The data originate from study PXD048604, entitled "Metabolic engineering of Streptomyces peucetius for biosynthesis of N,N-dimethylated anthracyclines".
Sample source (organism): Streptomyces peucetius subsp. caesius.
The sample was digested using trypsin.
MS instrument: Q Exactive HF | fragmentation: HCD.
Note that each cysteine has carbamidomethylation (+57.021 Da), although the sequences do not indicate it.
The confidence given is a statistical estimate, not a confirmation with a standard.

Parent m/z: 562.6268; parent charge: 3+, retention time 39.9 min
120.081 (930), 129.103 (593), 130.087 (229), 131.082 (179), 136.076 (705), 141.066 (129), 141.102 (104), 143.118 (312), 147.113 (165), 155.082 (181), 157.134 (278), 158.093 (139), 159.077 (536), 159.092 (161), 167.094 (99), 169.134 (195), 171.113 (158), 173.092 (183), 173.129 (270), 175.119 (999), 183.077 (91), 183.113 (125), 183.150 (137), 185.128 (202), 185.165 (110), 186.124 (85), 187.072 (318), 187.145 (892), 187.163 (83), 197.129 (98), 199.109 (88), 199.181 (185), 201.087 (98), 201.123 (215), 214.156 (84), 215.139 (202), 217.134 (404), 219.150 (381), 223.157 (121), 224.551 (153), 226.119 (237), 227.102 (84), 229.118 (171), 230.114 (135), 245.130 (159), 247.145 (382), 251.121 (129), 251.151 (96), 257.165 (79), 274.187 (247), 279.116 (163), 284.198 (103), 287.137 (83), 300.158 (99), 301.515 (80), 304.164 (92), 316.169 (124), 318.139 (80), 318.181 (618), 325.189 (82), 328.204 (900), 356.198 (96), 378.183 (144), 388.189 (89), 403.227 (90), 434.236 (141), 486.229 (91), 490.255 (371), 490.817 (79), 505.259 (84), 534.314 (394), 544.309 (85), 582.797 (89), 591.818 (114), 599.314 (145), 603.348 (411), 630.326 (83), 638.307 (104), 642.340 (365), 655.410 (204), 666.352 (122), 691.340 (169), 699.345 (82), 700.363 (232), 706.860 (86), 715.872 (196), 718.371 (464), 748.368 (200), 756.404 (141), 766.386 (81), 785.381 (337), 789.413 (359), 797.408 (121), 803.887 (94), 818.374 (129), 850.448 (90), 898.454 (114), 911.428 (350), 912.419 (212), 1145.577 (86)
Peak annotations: 175.12 (y1 +R); 655.41 (y5); 328.20 (y5^2); 591.82 (y10^2); 642.34 (y11^2 +T); 715.87 (y12^2 +F); 159.08 (b2 +SA); 158.09 (y1-17); 850.45 (y7-17); 706.86 (y12-18^2); 141.07 (b2-18); 486.23 (b5-18); 131.08 (a2); 120.08 (imm. F)
Sequence: SAPFTDTVPDPNRLR (confident)
Modified residues: none | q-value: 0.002 | Neutral mass: 1684.859 Da | Residues the ladder does not order: S1-A2, D6-D10, P11-L14
Likely also present: TLYGWAEASK (2+, m/z 563.28): 147.11 (y1); 215.14 (b2); 505.26 (y5); 691.34 (y6); 748.37 (y7); 911.43 (y8)